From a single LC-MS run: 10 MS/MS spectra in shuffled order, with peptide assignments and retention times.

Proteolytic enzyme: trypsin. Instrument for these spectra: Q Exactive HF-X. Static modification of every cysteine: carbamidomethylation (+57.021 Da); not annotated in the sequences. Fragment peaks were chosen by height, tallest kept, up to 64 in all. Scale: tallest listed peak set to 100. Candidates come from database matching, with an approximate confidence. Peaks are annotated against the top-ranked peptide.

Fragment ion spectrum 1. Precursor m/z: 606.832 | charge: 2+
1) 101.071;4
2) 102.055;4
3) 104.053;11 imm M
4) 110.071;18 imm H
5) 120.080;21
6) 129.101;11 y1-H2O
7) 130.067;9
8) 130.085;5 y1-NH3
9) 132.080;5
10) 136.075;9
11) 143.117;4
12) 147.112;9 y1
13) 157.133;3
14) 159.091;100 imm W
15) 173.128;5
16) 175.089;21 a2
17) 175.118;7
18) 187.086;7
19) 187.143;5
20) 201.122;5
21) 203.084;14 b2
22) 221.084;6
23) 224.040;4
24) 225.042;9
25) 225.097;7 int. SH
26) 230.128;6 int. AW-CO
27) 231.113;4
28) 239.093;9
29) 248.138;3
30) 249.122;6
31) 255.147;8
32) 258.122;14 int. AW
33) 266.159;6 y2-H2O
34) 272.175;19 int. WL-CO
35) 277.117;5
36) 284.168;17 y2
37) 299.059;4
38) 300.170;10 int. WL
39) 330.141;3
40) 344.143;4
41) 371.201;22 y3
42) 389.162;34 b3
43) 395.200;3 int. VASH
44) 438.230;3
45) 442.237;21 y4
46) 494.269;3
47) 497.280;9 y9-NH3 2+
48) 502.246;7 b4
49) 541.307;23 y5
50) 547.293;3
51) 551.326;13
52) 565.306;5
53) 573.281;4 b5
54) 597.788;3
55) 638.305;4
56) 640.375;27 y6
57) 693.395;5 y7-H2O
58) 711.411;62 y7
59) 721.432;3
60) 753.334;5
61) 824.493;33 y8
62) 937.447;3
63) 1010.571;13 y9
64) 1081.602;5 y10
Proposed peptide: MAWLAVVASHK [99%]
Elution time: 43.0 minutes

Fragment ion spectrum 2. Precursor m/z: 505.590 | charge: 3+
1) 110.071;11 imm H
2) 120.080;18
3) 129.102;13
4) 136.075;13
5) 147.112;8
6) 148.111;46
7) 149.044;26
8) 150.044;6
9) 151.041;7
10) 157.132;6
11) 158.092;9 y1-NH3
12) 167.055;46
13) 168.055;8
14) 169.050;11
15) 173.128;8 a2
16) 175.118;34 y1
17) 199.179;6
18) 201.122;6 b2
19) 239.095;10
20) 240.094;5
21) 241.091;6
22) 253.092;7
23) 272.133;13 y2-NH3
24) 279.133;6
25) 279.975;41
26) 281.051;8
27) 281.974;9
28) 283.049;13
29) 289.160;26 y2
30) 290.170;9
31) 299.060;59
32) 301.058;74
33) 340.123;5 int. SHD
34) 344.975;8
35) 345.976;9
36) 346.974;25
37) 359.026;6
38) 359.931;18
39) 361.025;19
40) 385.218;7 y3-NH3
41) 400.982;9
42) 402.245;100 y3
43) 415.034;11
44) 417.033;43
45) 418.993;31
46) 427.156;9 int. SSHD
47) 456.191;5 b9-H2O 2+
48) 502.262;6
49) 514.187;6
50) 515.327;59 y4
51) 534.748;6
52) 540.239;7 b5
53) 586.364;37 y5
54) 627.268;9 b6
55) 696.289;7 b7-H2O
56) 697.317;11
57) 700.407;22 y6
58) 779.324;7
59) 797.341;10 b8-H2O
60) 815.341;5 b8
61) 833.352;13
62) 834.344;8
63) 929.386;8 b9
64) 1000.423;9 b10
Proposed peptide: ISSHDSSTNALINR [99%]
Elution time: 25.0 minutes

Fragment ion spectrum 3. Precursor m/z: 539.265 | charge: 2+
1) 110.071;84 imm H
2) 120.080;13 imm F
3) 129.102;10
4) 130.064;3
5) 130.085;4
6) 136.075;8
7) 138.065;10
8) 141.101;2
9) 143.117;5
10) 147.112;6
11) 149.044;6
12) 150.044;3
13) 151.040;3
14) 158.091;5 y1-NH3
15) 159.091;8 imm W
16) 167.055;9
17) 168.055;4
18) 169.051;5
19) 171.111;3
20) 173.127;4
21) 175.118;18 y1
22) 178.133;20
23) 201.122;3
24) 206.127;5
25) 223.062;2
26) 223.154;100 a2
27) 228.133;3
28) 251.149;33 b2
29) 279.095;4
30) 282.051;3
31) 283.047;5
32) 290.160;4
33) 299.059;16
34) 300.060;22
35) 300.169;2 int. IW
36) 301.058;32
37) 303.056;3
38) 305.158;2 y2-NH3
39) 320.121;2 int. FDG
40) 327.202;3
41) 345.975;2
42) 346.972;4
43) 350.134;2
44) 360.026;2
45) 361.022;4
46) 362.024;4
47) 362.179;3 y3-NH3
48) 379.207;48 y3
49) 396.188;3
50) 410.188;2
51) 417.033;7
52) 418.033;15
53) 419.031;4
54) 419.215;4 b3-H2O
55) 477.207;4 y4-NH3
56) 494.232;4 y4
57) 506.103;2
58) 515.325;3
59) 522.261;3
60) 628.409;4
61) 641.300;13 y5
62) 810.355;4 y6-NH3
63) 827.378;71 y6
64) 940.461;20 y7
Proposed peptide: HIWFDGFR [99%]
Elution time: 43.6 minutes

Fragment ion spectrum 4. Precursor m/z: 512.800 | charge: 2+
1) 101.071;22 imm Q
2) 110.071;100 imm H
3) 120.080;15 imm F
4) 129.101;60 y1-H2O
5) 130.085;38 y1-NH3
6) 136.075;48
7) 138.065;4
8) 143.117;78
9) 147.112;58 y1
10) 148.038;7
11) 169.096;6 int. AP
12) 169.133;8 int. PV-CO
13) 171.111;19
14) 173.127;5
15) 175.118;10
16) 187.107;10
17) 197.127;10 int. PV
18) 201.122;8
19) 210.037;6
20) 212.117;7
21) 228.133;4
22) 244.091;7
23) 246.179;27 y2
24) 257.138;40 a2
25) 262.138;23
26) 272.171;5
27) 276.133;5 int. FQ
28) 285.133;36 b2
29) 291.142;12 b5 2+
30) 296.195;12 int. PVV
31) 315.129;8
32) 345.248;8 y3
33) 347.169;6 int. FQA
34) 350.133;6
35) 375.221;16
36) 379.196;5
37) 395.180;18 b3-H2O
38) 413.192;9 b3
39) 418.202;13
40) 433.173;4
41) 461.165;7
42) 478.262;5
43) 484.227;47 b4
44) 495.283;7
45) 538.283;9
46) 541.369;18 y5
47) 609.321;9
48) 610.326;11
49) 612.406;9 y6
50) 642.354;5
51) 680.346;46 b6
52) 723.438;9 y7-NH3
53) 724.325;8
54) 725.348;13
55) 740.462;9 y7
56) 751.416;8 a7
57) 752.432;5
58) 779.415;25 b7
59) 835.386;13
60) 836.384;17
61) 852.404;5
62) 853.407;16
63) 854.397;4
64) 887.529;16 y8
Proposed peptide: HFQAPVVVK [99%]
Elution time: 28.4 minutes

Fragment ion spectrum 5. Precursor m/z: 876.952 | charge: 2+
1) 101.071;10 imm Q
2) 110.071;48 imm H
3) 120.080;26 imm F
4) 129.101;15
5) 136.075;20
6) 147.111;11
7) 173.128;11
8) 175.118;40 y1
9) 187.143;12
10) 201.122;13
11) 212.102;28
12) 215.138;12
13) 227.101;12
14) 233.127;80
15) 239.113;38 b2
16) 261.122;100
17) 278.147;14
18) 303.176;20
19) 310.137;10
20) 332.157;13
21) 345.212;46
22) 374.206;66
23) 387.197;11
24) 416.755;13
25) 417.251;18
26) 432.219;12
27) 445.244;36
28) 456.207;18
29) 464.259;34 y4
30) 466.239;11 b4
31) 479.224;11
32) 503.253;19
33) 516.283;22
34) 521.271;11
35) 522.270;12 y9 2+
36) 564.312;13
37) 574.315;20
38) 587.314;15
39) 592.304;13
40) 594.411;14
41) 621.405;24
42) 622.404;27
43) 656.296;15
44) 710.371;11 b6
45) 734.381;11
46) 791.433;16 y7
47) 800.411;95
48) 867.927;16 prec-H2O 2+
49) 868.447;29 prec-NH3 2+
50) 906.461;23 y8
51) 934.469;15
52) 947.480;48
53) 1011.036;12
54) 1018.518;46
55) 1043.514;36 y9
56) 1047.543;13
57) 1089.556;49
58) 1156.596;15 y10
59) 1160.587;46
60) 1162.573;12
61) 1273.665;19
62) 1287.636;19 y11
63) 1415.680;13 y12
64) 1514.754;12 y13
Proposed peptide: HTVQMLHDVLDAFAR [90%]
Probable co-eluting peptide: FAPYLAAAFPETQPTK, 2+, precursor 876.45. Ions: y1 147.111, y3 345.212, b4 479.224, y5 574.315, b7 734.381, y7 800.411, y8 947.480, y9 1018.518, y10 1089.556, y11 1160.587, y12 1273.665
Elution time: 48.5 minutes

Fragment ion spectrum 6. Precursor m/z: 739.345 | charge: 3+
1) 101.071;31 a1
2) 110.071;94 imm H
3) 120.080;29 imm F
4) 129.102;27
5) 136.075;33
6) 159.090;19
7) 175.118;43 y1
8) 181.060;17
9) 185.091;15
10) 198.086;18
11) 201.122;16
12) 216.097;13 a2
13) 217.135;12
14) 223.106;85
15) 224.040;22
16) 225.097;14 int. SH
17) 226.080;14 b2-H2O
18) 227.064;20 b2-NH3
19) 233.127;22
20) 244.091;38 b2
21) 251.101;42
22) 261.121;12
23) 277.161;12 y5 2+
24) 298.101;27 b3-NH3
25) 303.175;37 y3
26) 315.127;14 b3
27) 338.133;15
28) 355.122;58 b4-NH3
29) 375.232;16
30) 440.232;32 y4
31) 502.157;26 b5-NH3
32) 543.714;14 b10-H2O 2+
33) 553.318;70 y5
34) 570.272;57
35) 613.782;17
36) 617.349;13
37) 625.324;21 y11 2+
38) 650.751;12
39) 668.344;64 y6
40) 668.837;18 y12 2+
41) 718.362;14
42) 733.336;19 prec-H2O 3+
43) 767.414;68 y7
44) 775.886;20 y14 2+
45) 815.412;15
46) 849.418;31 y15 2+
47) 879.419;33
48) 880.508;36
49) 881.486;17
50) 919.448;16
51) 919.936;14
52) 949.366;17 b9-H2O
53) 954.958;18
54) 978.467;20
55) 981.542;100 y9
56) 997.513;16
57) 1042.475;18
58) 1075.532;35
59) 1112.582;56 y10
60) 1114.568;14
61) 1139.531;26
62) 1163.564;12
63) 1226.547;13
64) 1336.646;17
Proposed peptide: QDAGM(+15.99)FDVSHMTIVDLHGAR [99%]
Elution time: 42.4 minutes

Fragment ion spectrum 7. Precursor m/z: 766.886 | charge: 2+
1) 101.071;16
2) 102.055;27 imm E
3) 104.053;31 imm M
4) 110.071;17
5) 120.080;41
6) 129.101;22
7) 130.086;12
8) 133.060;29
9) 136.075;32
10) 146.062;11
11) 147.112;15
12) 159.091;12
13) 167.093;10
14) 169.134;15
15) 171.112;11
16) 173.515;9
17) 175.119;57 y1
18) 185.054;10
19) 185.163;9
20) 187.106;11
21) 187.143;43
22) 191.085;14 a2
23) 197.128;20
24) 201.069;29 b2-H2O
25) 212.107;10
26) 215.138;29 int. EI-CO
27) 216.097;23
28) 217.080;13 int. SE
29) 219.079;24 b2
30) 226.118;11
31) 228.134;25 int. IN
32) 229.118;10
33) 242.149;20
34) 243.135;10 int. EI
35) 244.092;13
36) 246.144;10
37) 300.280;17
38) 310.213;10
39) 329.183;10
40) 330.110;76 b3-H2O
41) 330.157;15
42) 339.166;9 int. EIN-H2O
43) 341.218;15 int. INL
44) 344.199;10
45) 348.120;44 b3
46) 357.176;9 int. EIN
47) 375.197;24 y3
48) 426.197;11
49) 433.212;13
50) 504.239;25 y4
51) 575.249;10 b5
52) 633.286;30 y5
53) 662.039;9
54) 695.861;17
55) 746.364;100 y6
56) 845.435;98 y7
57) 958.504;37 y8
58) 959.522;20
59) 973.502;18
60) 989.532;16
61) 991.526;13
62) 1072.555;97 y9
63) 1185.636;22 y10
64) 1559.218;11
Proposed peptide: MSEINLVLEEAER [99%]
Elution time: 50.1 minutes

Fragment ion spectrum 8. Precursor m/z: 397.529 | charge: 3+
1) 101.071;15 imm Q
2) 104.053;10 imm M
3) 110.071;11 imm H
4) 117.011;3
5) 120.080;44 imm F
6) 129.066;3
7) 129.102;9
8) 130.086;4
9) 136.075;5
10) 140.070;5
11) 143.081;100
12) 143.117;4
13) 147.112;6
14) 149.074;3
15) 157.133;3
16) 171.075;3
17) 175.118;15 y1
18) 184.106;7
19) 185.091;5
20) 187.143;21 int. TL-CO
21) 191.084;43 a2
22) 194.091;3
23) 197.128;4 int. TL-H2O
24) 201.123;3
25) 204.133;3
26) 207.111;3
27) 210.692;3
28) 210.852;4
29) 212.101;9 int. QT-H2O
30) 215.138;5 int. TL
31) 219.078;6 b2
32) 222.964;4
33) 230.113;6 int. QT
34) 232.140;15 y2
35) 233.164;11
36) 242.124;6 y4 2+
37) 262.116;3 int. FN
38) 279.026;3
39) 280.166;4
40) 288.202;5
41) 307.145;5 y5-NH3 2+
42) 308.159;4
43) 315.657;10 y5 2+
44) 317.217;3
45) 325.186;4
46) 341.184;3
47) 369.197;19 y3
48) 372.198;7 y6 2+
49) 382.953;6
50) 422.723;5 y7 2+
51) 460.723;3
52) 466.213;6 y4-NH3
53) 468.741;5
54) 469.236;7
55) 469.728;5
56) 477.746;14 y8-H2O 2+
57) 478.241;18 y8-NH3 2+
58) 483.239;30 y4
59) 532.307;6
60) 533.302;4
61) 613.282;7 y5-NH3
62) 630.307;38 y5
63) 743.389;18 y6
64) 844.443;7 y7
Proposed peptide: SMQTLFNHGR [99%]
Elution time: 31.4 minutes

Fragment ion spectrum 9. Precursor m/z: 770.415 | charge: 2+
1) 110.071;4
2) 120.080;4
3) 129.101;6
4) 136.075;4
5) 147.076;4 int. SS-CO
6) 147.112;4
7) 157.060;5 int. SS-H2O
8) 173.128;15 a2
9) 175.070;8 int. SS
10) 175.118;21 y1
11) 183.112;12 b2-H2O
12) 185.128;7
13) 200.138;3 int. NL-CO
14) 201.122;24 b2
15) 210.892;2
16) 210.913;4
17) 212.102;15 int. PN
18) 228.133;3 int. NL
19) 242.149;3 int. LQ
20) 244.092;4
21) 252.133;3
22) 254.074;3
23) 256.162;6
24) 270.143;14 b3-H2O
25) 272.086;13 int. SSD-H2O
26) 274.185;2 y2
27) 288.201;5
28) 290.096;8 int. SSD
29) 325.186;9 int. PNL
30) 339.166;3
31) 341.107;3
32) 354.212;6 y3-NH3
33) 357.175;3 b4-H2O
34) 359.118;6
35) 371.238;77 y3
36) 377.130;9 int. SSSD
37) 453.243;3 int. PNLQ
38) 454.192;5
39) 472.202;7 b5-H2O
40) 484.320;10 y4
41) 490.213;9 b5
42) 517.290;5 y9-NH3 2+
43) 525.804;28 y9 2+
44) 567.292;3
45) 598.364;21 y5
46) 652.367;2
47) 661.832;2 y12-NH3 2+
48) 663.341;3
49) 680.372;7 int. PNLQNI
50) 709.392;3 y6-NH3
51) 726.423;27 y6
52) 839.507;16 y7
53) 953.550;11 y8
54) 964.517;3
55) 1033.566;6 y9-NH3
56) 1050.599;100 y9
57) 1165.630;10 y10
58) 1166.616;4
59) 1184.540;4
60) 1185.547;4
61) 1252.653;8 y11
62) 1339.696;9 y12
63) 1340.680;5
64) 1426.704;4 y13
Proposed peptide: LSSSDPNLQNIPVR [90%]
Elution time: 36.0 minutes

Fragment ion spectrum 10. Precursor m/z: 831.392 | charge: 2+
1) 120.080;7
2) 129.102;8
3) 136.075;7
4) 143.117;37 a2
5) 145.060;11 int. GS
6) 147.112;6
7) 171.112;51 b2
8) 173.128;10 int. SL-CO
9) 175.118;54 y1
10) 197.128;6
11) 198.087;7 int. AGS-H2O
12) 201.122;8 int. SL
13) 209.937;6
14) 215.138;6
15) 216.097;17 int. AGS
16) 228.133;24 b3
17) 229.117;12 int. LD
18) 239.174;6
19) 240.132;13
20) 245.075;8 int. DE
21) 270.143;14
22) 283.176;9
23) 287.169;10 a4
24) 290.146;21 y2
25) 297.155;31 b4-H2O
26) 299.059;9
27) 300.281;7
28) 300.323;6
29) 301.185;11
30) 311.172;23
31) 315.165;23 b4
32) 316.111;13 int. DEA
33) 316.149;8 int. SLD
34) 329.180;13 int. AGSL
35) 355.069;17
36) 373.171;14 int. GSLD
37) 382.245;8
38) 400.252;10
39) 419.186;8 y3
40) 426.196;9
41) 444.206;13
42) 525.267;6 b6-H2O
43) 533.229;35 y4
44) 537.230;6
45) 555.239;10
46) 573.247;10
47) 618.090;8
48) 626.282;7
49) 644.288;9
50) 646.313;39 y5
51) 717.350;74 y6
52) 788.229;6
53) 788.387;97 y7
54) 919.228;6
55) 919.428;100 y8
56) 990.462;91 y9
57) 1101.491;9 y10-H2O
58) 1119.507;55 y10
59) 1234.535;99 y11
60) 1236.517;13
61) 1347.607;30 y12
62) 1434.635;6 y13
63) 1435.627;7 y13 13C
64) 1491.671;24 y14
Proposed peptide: VAGSLDEAMAALNEDR [99%]
Elution time: 47.1 minutes